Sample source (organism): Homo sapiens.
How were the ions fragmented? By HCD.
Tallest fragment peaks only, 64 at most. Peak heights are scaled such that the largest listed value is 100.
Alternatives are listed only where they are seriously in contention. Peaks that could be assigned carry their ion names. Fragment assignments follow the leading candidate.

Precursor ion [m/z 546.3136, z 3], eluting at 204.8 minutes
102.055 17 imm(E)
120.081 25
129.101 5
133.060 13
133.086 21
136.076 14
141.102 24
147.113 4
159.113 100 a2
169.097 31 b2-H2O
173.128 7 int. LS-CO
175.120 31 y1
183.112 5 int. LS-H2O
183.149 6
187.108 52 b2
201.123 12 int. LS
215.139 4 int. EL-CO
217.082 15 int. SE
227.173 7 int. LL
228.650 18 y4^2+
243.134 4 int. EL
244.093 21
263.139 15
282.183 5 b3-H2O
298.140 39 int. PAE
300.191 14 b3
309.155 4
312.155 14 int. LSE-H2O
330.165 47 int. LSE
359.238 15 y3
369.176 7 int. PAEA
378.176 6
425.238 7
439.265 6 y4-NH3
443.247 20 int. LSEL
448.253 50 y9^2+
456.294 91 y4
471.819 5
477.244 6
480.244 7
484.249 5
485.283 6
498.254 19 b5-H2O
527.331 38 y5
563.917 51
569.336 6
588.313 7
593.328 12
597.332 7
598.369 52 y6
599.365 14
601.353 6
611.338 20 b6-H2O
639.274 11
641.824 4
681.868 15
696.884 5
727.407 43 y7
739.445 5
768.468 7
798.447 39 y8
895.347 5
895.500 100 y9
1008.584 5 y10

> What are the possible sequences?
SVLSELLPAEAAPLAR
ID confidence: confident, 99%
Could also be: -

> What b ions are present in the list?
b2 and b3.

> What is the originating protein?
Protoporphyrinogen oxidase (PPOX, P50336), residues 289 to 304.